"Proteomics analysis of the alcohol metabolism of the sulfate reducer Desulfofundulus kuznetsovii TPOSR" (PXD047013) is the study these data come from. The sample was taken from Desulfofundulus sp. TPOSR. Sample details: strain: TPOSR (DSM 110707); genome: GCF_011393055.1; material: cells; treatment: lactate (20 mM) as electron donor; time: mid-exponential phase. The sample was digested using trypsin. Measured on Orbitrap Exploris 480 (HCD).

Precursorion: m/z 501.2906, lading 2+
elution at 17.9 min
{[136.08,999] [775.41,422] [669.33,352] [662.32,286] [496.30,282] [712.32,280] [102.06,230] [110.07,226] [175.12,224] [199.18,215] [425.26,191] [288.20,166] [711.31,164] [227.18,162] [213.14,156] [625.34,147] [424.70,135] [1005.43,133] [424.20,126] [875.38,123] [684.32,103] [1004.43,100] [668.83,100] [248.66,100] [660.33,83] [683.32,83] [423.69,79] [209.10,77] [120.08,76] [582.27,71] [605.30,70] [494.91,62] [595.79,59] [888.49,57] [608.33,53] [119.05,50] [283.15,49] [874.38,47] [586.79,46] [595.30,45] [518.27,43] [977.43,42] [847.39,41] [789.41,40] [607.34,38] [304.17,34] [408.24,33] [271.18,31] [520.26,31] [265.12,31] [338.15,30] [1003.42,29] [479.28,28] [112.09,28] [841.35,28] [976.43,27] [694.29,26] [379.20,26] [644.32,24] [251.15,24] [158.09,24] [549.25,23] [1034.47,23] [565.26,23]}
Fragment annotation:
y1 +R 175.12
y6 518.27
y7 +S 605.30
y8 +G 662.32
y9 +L 775.41
y10 +L 888.49
b2 +IL 227.18
y1-NH3 158.09
y8-H2O 644.32
y9-H2O^2 379.20
a2 199.18
Imm-R-NH3 112.09
Best hit: ILLGSGTAGGR, high, 90%
Molecular formula: C42H76N14O14 | Calculated mass: 1000.5665 Da | Intensity explained: 22% | Bond coverage: 6 of 10 | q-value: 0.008 | Precursor neutral mass: 1000.567 Da | Stretches of unproven order: G6-G10
Probably co-isolated: YFRDEYEAHIR (3+), giving y2 288.20, y3 425.26, y4 496.30, b4 582.27, y5 625.34, b5 711.31, b6 874.38, b7 1003.42